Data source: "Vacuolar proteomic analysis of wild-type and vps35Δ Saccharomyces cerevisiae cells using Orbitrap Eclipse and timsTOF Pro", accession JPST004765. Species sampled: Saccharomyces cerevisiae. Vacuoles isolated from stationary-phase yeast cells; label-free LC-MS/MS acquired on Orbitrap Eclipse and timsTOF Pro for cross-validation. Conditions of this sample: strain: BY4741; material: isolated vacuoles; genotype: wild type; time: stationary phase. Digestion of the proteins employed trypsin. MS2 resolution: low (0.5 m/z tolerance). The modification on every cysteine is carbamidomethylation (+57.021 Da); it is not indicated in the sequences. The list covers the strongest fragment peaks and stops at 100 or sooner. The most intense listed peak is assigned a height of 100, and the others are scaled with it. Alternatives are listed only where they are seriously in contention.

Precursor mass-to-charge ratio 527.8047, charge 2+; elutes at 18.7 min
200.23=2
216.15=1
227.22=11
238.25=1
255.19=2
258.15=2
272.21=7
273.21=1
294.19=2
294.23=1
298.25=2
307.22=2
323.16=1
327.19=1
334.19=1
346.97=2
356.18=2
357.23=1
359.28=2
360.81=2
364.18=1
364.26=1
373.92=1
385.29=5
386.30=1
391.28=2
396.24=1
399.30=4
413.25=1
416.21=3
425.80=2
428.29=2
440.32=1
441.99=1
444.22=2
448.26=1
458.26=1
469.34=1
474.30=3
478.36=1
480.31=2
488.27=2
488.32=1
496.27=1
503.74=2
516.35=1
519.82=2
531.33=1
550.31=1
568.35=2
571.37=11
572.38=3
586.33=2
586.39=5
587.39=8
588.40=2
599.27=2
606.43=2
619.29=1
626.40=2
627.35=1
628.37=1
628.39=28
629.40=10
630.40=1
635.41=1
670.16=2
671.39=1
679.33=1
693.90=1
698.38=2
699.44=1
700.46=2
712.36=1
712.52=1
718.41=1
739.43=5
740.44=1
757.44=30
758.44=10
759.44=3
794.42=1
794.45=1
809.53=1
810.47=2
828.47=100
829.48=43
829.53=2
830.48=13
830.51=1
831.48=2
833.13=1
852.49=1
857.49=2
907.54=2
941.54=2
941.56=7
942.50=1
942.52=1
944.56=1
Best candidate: LIAEGWIPR
Estimated confidence: confident, 99%
Molecular formula: C50H79N13O12 | Monoisotopic mass: 1053.5971 Da | Cleavages seen: 7 of 8 | Observed mass: 1053.595 Da | Cleavage: one end was not made by the enzyme | Order not fixed by the main ion series: P8-R9
Peak labels: {"227.22": "b2+", "272.21": "y2+", "298.25": "b3+", "385.29": "y3+", "386.30": "y3+ isotope", "399.30": "a4+", "571.37": "y4+", "572.38": "y4+ isotope", "628.39": "y5+", "629.40": "y5+ isotope", "739.43": "y6-H2O+", "757.44": "y6+", "758.44": "y6+ isotope", "828.47": "y7+", "829.48": "y7+ isotope", "941.56": "y8+", "942.50": "y8+ isotope"}